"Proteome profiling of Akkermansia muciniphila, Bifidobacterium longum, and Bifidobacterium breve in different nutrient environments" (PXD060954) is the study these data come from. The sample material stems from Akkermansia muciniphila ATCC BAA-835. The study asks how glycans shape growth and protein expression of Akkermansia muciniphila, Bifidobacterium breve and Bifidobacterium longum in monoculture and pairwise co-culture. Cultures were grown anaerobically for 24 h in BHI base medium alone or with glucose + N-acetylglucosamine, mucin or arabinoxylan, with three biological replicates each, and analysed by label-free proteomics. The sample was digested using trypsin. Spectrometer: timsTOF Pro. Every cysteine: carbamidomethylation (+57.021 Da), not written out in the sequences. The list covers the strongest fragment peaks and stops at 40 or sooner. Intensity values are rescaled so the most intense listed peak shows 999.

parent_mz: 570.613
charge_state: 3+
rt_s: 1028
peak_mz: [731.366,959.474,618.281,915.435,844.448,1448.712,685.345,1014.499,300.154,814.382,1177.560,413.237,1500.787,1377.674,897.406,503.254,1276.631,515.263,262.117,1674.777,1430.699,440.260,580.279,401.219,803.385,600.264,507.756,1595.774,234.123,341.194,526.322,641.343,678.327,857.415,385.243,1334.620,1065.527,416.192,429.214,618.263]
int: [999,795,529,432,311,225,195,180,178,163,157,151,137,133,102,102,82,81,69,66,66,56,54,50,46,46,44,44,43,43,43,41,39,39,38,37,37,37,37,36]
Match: NFATVYVTENMVGHK 99%
Chemical formula: C76H116N20O23S; Calculated monoisotopic mass: 1708.8243 Da; From protein: Small ribosomal subunit protein uS19 (rpsS, B2UMT6); Protein positions: 56-70; Species: Akkermansia muciniphila
Ions assigned:
| m/z | ion |
|---|---|
| 341.194 | y3 |
| 440.260 | y4 |
| 685.345 | y6 |
| 814.382 | y7 |
| 915.435 | y8 |
| 1014.499 | y9 |
| 507.756 | y9++ |
| 1177.560 | y10 |
| 1276.631 | y11 |
| 1377.674 | y12 |
| 1448.712 | y13 |
| 1595.774 | y14 |
| 262.117 | b2 |
| 580.279 | y10-H2O++ |
| 1430.699 | y13-H2O |
| 416.192 | b4-H2O |
| 515.263 | b5-H2O |
| 678.327 | b6-H2O |
| 234.123 | a2 |